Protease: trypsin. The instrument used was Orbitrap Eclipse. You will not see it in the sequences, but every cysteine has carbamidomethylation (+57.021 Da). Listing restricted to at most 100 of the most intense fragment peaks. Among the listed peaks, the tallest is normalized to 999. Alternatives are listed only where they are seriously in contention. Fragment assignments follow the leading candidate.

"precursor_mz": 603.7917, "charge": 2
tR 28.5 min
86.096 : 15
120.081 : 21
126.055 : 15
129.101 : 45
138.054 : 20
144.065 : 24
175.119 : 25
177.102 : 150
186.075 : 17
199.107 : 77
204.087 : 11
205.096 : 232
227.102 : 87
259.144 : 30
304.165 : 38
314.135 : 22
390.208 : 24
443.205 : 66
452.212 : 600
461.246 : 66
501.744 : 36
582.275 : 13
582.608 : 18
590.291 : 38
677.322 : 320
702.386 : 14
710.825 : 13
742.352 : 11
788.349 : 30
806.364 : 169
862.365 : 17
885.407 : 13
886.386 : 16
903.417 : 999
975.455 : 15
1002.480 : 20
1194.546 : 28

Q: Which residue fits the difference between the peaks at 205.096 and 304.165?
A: With a residue mass of 99.068, valine (V) matches the gap of 99.069.

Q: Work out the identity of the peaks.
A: imm F at 120.081 | y1 at 175.119 | a2 at 177.102 | internal PE-CO at 199.107 | b2 at 205.096 | internal PE at 227.102 | b3 at 304.165 | internal PES at 314.135 | y3 at 390.208 | y8-H2O²⁺ at 443.205 | y8²⁺ at 452.212 | y4 at 461.246 | y9²⁺ at 501.744 | y5 at 590.291 | y6 at 677.322 | y7-H2O at 788.349 | y7 at 806.364 | y8-H2O at 885.407 | b9-H2O at 886.386 | y8 at 903.417 | y9 at 1002.480

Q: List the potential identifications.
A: GFVPESEASQR
ID confidence: high

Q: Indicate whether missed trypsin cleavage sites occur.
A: None were missed.

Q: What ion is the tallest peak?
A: The ion observed at m/z 903.417 is y8. It represents the last 8 residues (PESEASQR), charge 1+.